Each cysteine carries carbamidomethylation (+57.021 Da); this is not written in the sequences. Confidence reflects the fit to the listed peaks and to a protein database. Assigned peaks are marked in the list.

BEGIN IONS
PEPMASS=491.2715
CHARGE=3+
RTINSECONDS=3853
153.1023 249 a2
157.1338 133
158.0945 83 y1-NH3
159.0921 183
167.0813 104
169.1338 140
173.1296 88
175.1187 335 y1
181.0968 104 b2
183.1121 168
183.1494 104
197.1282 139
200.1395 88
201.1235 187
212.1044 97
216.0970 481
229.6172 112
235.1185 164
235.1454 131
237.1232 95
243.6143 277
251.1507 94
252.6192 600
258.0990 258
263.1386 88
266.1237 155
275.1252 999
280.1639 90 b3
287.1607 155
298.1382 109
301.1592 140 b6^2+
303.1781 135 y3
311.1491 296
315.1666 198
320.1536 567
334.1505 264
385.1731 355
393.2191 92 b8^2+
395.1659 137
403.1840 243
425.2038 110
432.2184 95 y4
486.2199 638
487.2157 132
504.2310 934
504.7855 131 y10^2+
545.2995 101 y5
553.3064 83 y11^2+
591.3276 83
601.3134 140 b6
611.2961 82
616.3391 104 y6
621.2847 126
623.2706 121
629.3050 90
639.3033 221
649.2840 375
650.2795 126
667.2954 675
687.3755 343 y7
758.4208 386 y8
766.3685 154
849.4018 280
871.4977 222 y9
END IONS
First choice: T[Dehydrated]PVSPHLAAALEGAR (likely, 80%); or TPVS[Dehydrated]PHLAAALEGAR (long shot, 5%)
The peaks do not settle the modification site.
Source protein: ATP-dependent dethiobiotin synthetase BioD (bioD, Q1LS74)
Location: 87-101
Precursor neutral mass: 1470.793 Da

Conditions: Derived from Cupriavidus metallidurans CH34. Experimental condition: medium: Tris-buffered mineral salt medium with sodium gluconate. Protein digestion was performed with trypsin. Note that the data were acquired on Orbitrap Exploris 480 with HCD fragmentation.